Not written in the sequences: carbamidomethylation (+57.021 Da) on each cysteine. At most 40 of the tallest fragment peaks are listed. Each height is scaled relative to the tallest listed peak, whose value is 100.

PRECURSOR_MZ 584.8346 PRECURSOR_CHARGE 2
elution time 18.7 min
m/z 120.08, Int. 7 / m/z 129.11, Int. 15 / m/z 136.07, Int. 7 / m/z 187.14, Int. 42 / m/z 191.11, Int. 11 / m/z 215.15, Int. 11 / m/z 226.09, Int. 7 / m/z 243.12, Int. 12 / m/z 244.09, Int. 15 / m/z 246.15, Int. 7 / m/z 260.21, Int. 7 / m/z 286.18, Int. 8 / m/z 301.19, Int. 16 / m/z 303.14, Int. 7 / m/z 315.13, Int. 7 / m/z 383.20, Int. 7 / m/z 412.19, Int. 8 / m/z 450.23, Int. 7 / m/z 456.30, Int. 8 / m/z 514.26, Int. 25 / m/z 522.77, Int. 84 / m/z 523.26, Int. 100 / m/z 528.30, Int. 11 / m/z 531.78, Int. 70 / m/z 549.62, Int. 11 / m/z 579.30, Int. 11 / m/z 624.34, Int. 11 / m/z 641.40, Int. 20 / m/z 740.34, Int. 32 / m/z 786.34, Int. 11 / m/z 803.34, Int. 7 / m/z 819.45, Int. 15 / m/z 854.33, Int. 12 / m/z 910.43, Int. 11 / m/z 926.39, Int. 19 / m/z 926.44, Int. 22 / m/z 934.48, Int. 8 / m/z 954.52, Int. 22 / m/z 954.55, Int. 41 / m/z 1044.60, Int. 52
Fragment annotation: y_3+ = 301.19, y_5+ = 528.30, y_6+ = 641.40, y_9+ = 954.55, b_2+ = 215.15, b_3+ = 286.18, b_4-NH3+ = 383.20, b_6-NH3+ = 624.34, a_2+ = 187.14
Peptide call: TIANQIVQPGK [99%]
Theoretical neutral mass: 1167.6612 Da
Matched intensity: 21%
Bond coverage: 5 of 10
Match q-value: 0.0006
From protein: Fructose-bisphosphate aldolase (T265_07976, A0A074ZFC7)
Position in protein: 17-27
Precursor neutral mass: 1167.655 Da

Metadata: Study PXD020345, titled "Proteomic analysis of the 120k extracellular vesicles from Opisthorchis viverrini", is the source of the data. The sample is from Opisthorchis viverrini. The study characterises the proteome of purified 120k extracellular vesicles secreted by adult Opisthorchis viverrini liver flukes. The vesicles were split by sequential extraction into surface peptides released by trypsin shaving, intravesicular cargo proteins and membrane proteins. Cargo and membrane proteins were each run on a gel and cut into five slices. Conditions of this sample: material: 120k extracellular vesicles from adult worm excretory/secretory products; medium: RPMI 1640 with 1% glucose; extract: intravesicular cargo proteins (sonication release); fraction: gel slice 4. The digesting enzyme was trypsin. The mass spectrometer used for acquisition was TripleTOF 6600.